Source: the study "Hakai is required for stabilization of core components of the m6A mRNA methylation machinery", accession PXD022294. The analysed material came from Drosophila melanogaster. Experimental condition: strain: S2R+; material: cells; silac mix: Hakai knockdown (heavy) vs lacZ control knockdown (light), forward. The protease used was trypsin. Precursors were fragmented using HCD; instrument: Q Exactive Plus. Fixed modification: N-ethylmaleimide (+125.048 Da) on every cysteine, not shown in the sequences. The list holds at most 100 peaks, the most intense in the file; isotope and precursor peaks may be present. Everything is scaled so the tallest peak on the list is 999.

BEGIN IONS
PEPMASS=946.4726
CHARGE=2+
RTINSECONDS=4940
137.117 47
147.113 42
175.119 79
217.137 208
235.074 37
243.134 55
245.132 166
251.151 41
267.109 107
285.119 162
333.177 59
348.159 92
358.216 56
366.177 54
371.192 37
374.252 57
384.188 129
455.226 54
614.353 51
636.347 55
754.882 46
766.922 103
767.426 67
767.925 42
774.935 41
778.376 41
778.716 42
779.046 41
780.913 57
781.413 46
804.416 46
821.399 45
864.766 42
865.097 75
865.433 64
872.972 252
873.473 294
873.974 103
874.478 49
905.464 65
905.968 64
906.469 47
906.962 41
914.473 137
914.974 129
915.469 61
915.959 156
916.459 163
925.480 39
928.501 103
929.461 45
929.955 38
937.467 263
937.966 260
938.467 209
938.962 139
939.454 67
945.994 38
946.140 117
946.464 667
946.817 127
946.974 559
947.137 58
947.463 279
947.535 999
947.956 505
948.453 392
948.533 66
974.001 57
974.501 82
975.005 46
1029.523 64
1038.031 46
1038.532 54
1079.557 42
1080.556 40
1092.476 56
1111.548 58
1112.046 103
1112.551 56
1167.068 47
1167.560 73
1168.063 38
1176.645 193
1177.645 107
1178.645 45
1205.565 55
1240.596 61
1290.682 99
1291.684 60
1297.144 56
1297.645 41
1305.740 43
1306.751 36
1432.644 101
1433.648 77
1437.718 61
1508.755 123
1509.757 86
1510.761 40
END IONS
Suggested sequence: [Acetyl]-NQVAM[Oxidation]NPTQTIFDAKR (likely, 70%)
Precursor neutral mass: 1890.931 Da
Peak assignments:
y1	175.119
b2-H2O	267.109
b2	285.119
b3-H2O	366.177
y3	374.252
b3	384.188
b4	455.226
y5	636.347
y13++	754.882
y14++	804.416
precursor-CH4SO++	914.473
precursor-CH4SO++ 13C	914.974
precursor-CH4SO++ 13C2	915.469
precursor-H2O++	937.467
precursor-H2O++ 13C	937.966
precursor-H2O++ 13C2	938.467
precursor-H2O++ 13C3	938.962
y10	1176.645
y10 13C	1177.645
y10 13C2	1178.645
y11	1290.682
y11 13C	1291.684
y12	1437.718
y13	1508.755
y13 13C	1509.757
y13 13C2	1510.761